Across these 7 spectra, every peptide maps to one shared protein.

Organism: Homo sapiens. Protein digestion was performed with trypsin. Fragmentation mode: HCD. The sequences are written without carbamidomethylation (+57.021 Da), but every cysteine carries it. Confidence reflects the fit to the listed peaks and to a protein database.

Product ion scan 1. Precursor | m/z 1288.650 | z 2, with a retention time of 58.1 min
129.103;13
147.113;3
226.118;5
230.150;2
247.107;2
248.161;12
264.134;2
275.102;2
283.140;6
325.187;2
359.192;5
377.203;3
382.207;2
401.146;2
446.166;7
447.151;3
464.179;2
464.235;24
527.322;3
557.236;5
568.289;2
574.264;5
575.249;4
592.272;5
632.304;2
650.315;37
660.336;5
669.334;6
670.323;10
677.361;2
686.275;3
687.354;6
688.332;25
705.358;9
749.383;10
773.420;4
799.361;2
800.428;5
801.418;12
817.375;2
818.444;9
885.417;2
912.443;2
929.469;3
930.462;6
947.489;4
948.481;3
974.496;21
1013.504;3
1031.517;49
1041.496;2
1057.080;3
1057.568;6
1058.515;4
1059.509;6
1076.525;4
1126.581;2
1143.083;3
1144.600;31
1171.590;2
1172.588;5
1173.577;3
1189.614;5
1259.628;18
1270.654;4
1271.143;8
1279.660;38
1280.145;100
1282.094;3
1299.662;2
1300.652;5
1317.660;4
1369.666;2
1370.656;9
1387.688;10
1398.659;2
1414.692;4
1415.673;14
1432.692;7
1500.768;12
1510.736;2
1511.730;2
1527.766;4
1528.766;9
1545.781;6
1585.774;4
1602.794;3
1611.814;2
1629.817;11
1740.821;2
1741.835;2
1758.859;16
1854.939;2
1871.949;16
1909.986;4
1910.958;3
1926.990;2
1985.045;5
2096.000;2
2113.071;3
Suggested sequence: QYGDKIIEELQDLGPQVWSETK
Probability: 0.99
Annotated peaks:
ion	m/z
y1	147.113
y2	248.161
y3	377.203
y4	464.235
y5	650.315
y6	749.383
y8	974.496
y9	1031.517
y10	1144.600
y11	1259.628
y12	1387.688
y13	1500.768
y14	1629.817
y15	1758.859
y16	1871.949
y17	1985.045
y20++	1143.083
b4	464.179
b5	592.272
b6	705.358
b7	818.444
b8	947.489
b9	1076.525
b10	1189.614
b11	1317.660
b12	1432.692
b13	1545.781
b14	1602.794
b17	1926.990
b18	2113.071
y1-H2O	129.103
y2-H2O	230.150
y3-H2O	359.192
y5-H2O	632.304
y9-H2O	1013.504
y10-H2O	1126.581
y12-H2O	1369.666
y12-NH3	1370.656
y14-H2O	1611.814
y15-NH3	1741.835
b2-NH3	275.102
b4-H2O	446.166
b4-NH3	447.151
b5-H2O	574.264
b5-NH3	575.249
b6-H2O	687.354
b6-NH3	688.332
b7-H2O	800.428
b7-NH3	801.418
b8-H2O	929.469
b8-NH3	930.462
b9-H2O	1058.515
b9-NH3	1059.509
b10-H2O	1171.590
b10-NH3	1172.588
b11-H2O	1299.662
b11-NH3	1300.652
b12-H2O	1414.692
b12-NH3	1415.673
b13-H2O	1527.766
b13-NH3	1528.766
b14-NH3	1585.774
a2	264.134
a6	677.361
precursor-NH3++	1280.145
internal PQ	226.118
internal GPQ	283.140
internal PQV	325.187
internal GPQV	382.207

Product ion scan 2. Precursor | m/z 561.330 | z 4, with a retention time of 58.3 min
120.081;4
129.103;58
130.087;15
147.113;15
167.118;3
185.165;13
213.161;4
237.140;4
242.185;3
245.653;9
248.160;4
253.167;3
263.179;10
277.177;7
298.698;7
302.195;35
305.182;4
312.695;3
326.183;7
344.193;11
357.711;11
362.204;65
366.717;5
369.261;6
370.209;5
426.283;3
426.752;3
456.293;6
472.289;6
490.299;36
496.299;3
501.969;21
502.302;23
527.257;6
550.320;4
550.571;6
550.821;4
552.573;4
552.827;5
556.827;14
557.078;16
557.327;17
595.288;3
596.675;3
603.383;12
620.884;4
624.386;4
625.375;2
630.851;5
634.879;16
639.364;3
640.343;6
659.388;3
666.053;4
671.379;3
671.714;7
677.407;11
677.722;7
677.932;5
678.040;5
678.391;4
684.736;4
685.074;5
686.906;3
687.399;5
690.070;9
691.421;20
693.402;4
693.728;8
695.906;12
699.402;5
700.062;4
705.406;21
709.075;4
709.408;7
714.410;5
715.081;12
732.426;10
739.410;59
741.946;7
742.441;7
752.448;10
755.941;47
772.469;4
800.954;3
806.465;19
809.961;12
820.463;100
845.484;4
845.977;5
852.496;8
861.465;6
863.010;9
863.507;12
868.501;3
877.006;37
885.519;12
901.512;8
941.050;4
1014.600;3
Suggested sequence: VIRSPADLIRFIEELKGGTK
Probability: 0.99
Annotated peaks:
ion	m/z
y1	147.113
y2	248.160
y3	305.182
y4	362.204
y5	490.299
y5++	245.653
y6	603.383
y6++	302.195
y7	732.426
y7++	366.717
y8	861.465
y11++	639.364
y12++	695.906
y13++	752.448
y13+++	501.969
y14++	809.961
y15++	845.484
y19+++	715.081
b2	213.161
b3	369.261
b4	456.293
b5++	277.177
b6	624.386
b6++	312.695
b7	739.410
b7++	370.209
b8	852.496
b8++	426.752
b11++	634.879
b12++	691.421
b13++	755.941
b14++	820.463
b15++	877.006
b16++	941.050
b19+++	699.402
y1-H2O	129.103
y1-NH3	130.087
y4-H2O	344.193
y5-H2O	472.289
y5-NH3++	237.140
y7-H2O	714.410
y7-H2O++	357.711
y11-NH3++	630.851
y12-H2O++	686.906
y12-NH3++	687.399
y14-H2O++	800.954
b10-NH3++	552.827
a2	185.165
precursor-H2O++++	556.827
precursor-NH3++++	557.078
internal LK	242.185
immonium F	120.081
y13+++ iso1	502.302
precursor-NH3++++ iso1	557.327

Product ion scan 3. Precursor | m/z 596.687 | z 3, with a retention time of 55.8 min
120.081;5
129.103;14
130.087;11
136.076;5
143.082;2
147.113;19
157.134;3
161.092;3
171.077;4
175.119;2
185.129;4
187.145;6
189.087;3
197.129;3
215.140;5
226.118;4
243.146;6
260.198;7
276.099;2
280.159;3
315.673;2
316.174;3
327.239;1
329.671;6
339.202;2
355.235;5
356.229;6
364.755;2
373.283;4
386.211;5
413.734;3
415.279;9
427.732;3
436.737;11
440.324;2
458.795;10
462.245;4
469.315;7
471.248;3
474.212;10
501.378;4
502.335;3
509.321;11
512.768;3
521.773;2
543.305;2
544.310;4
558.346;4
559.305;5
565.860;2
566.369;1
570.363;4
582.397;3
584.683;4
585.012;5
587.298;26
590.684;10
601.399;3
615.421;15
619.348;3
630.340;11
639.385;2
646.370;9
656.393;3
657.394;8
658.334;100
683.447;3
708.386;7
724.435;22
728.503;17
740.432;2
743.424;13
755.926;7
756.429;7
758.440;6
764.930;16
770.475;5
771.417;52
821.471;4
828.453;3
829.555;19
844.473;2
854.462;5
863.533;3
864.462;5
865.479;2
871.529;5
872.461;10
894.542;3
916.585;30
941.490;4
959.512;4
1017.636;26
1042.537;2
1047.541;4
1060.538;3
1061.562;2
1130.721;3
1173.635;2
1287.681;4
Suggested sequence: DRAMLALTSTLNKLIK
Probability: 0.99
Annotated peaks:
ion	m/z
y1	147.113
y2	260.198
y3	373.283
y3++	187.145
y4	501.378
y5	615.421
y6	728.503
y6++	364.755
y7	829.555
y7++	415.279
y8	916.585
y8++	458.795
y9	1017.636
y9++	509.321
y10	1130.721
y10++	565.860
y15+++	558.346
b4	474.212
b5	587.298
b6	658.334
b6++	329.671
b7	771.417
b7++	386.211
b8	872.461
b8++	436.737
b9	959.512
b10	1060.538
b11	1173.635
b12	1287.681
b13++	708.386
b14++	764.930
b15++	821.471
y1-H2O	129.103
y1-NH3	130.087
b8-H2O	854.462
b8-H2O++	427.732
b9-H2O	941.490
b9-H2O++	471.248
b10-H2O	1042.537
b10-H2O++	521.773
b14-H2O++	755.926
b14-NH3++	756.429
a5	559.305
a6	630.340
a7	743.424
a8	844.473
precursor-H2O+++	590.684
internal LA-CO	157.134
internal TS-CO	161.092
internal TS-H2O	171.077
internal LA	185.129
internal TS	189.087
internal LT-H2O	197.129
internal LT	215.140
internal NK	243.146
internal LNK	356.229
internal LNKL	469.315

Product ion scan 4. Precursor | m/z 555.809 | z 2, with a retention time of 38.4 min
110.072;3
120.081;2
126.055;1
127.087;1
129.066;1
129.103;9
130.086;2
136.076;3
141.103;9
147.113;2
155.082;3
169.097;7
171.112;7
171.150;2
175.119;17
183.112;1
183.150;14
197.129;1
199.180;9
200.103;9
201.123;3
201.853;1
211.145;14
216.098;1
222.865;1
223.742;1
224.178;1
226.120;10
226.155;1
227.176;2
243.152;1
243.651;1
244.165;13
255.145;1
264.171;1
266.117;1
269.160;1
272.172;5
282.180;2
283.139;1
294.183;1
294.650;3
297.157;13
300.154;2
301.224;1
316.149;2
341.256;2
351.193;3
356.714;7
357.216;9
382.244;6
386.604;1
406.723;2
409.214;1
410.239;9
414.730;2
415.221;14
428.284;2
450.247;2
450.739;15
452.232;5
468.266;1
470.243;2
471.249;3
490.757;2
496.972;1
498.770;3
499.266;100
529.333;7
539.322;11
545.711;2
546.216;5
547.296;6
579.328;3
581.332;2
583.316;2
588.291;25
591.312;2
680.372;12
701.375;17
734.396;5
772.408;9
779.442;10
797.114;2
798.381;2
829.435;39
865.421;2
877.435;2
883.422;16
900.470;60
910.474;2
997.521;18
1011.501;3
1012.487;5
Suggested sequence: LPAGAIHFQ(+0.98)R
Probability: 0.99
Annotated peaks:
ion	m/z
y1	175.119
y4	588.291
y5	701.375
y5++	351.193
y6	772.408
y7	829.435
y7++	415.221
y8	900.470
y8++	450.739
y9	997.521
y9++	499.266
b2	211.145
b3	282.180
b5	410.239
y9-NH3++	490.757
b3-H2O	264.171
a2	183.150
a5	382.244
precursor-NH3++	547.296
internal AG	129.066
internal PA-CO	141.103
internal PA	169.097
internal AGA	200.103
internal PAG	226.120
internal PAGA	297.157
immonium H	110.072
immonium F	120.081

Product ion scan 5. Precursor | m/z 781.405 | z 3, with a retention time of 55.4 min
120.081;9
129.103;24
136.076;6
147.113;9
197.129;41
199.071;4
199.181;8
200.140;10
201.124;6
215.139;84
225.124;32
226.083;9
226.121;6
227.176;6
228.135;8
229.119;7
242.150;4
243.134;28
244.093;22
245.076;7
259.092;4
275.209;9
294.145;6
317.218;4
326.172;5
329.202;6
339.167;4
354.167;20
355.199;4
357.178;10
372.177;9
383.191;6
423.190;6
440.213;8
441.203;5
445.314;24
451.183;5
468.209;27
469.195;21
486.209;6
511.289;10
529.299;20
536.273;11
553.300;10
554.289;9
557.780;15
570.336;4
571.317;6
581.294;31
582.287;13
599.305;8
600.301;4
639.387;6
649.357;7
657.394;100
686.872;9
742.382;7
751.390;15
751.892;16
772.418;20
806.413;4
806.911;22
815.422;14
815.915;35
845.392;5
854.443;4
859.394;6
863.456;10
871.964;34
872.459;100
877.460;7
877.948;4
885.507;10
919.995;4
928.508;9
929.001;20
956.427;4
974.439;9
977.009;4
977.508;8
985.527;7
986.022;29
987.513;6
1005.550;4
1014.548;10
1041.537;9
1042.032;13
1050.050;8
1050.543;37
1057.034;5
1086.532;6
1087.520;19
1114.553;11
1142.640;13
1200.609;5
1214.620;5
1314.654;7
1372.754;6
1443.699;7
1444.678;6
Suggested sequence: ELENIIQ(+0.98)ETEKELDPDGLKK
Probability: 0.99
Annotated peaks:
ion	m/z
y1	147.113
y2	275.209
y4	445.314
y6	657.394
y6++	329.202
y7	772.418
y8	885.507
y9	1014.548
y10	1142.640
y12++	686.872
y13++	751.390
y14++	815.915
y15++	872.459
y16++	929.001
y17++	986.022
y18++	1050.543
b2	243.134
b3	372.177
b5	599.305
y1-H2O	129.103
y6-H2O	639.387
y13-H2O++	742.382
y14-H2O++	806.911
y15-H2O++	863.456
y16-H2O++	919.995
y17-H2O++	977.009
y17-NH3++	977.508
y18-H2O++	1041.537
y18-NH3++	1042.032
b2-H2O	225.124
b3-H2O	354.167
b4-H2O	468.209
b4-NH3	469.195
b5-H2O	581.294
a2	215.139
internal II-CO	199.181
internal NI-CO	200.140
internal LD-CO	201.124
internal EN-H2O	226.083
internal II	227.176
internal NI	228.135
internal LD	229.119
internal EN	244.093
internal Q(+0.98)E	259.092
internal LDP	326.172
internal LEN-H2O	339.167
internal LEN	357.178
internal PDGL	383.191
internal LDPD	441.203
internal PDGLK	511.289
y13++ iso1	751.892

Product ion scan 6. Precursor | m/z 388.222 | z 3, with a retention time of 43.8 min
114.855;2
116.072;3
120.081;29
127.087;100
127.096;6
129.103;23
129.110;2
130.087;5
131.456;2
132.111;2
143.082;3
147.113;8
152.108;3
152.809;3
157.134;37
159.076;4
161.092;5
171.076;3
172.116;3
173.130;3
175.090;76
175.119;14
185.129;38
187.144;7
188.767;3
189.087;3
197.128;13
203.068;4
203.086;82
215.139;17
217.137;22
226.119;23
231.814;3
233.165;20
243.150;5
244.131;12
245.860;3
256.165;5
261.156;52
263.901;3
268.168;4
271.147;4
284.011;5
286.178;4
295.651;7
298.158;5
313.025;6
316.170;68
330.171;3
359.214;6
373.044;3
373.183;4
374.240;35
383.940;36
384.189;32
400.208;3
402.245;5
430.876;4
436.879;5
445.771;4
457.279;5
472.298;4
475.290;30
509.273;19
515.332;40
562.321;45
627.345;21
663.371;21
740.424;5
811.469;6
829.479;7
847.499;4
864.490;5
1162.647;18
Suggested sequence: AMLALTSTLNK
Probability: 0.99
Annotated peaks:
ion	m/z
y1	147.113
y2	261.156
y3	374.240
y4	475.290
y5	562.321
y6	663.371
y8	847.499
b2	203.086
b3	316.170
y1-H2O	129.103
y1-NH3	130.087
y2-NH3	244.131
y4-H2O	457.279
y8-H2O	829.479
b3-H2O	298.158
a2	175.090
precursor	1162.647
internal LA-CO	157.134
internal TS-CO	161.092
internal TS-H2O	171.076
internal LA	185.129
internal LT-CO	187.144
internal TS	189.087
internal LT-H2O	197.128
internal LT	215.139
internal ALT-H2O	268.168
internal ALT	286.178

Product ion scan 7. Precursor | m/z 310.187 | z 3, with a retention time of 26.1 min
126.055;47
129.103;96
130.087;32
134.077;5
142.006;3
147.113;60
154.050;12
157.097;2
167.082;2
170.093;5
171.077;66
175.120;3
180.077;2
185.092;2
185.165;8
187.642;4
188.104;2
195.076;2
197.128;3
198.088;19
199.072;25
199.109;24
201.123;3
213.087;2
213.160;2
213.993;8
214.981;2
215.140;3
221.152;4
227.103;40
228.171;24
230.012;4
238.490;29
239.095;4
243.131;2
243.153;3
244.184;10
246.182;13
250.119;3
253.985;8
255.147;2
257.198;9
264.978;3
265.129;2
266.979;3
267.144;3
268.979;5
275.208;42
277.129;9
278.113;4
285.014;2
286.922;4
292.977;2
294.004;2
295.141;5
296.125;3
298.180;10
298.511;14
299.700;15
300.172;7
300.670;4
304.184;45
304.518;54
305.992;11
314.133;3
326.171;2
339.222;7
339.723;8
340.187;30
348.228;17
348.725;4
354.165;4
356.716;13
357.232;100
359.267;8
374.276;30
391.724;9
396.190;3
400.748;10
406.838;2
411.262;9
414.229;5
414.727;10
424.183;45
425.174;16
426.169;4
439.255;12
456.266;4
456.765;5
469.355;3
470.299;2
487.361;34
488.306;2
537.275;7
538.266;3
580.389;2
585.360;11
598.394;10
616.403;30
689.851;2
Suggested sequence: QSPELVKK
Probability: 0.99
Annotated peaks:
ion	m/z
y1	147.113
y2	275.208
y3	374.276
y3++	187.642
y4	487.361
y4++	244.184
y5	616.403
y6++	357.232
y6+++	238.490
y7++	400.748
b7++	391.724
y1-H2O	129.103
y1-NH3	130.087
y2-H2O	257.198
y5-H2O	598.394
y5-H2O++	299.700
y6-H2O++	348.228
b2-H2O	198.088
b2-NH3	199.072
b3-H2O	295.141
b3-NH3	296.125
b4-H2O	424.183
a2	188.104
precursor-H2O+++	304.184
internal SP-CO	157.097
internal SP-H2O	167.082
internal SP	185.092
internal LV-CO	185.165
internal PE-CO	199.109
internal LV	213.160
internal PE	227.103
internal VK	228.171
internal SPE	314.133
internal PEL	340.187
internal PELV	439.255
internal ELVK	470.299

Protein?
Protein OS-9 (OS9, Q13438).

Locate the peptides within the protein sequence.
LPAGAIHFQR (75-84), QYGDKIIEELQDLGPQVWSETK (267-288), VIRSPADLIRFIEELKGGTK (358-377), ELENIIQETEKELDPDGLKK (463-482), DRAMLALTSTLNKLIK (487-502), AMLALTSTLNK (489-499), QSPELVKK (508-515).

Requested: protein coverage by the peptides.
Of the 667 residues in the protein, the peptides cover 96, or 14%.